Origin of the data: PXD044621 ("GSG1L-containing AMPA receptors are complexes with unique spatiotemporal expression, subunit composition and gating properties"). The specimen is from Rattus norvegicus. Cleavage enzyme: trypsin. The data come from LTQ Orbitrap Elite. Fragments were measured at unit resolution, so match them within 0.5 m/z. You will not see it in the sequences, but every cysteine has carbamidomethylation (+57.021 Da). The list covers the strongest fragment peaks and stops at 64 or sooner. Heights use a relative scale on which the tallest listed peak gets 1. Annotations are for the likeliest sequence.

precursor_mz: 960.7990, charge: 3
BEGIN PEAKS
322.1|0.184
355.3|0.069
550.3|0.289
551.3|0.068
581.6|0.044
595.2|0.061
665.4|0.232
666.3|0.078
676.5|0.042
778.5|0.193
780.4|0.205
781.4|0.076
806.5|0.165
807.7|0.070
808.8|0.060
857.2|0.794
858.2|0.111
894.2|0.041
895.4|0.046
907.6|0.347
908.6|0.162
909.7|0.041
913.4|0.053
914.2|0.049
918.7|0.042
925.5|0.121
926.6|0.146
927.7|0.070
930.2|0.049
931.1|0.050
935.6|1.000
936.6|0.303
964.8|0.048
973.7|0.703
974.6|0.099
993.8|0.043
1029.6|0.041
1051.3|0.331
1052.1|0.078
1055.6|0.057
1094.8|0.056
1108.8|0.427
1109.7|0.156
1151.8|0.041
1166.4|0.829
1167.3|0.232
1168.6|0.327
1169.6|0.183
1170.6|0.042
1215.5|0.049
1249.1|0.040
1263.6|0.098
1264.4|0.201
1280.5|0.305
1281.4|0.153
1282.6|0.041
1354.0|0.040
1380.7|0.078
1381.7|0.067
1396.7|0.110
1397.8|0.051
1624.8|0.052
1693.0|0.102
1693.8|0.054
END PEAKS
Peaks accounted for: y2 +FR = 322.1 | y4 +VE = 550.3 | y5 +D = 665.4 | y6 +D = 780.4 | y7 +D = 895.4 | y9 +LC = 1168.6 | y11 +PD = 1380.7 | y14 +PQS = 1693.0 | y16^2 +PR = 973.7 | y18^2 +LE = 1094.8 | y21^2 +PQI = 1263.6 | b3 +[+27.9949]-VAR = 355.3 | b7 = 806.5 | b8 +E = 935.6 | b15^2 = 857.2 | b17^2 +LC = 993.8 | b18^2 +D = 1051.3 | b19^2 +D = 1108.8 | b20^2 +D = 1166.4 | b22^2 +VE = 1280.5 | b23^2 +F = 1354.0 | b6-NH3 = 676.5 | a8 = 907.6 | y4 13C = 551.3 | y5 13C = 666.3 | y6 13C = 781.4 | b7 13C = 807.7 | b8 13C = 936.6 | y9 13C = 1169.6 | y11 13C = 1381.7 | y14 13C = 1693.8
Best match: [+27.9949]-VARPQILEPRPQSPDLCDDDVEFR
Confidence: 0.75
Measured neutral mass: 2879.375 Da